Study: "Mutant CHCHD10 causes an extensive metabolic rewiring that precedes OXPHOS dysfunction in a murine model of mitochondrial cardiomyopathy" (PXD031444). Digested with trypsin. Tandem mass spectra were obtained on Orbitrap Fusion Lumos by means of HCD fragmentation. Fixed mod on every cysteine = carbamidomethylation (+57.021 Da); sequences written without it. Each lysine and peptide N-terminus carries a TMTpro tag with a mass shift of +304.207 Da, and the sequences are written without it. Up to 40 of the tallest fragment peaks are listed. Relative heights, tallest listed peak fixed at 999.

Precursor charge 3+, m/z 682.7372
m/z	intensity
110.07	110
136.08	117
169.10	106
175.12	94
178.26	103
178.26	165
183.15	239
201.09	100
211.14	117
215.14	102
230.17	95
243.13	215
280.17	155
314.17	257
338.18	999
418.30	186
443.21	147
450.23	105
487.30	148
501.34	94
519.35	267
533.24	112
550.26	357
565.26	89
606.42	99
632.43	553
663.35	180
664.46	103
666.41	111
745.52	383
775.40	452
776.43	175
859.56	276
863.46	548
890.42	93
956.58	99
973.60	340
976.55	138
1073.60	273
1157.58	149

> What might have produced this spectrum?
LTLLNNPLSIIPDYR
How sure: very high, 99%
Next best: none

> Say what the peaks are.
imm. Y (136.08); y1 (175.12); internal PL-CO (183.15); internal PL (211.14); internal TL (215.14); y2 (338.18); b1 (418.30); b2-H2O (501.34); b2 (519.35); y4-NH3 (533.24); y4 (550.26); b3 (632.43); y5 (663.35); b4 (745.52); y6 (776.43); b5 (859.56); y7 (863.46); b6-NH3 (956.58); b6 (973.60); y8 (976.55); y9 (1073.60)

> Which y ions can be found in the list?
y1, y2, y4, y5, y6, y7, y8 and y9.

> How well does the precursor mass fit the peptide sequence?
Theoretical m/z 682.7355; mass error +2.5 ppm.

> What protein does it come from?
Nischarin (Nisch, Q80TM9), residues 409 to 423.

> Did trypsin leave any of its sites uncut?
Zero.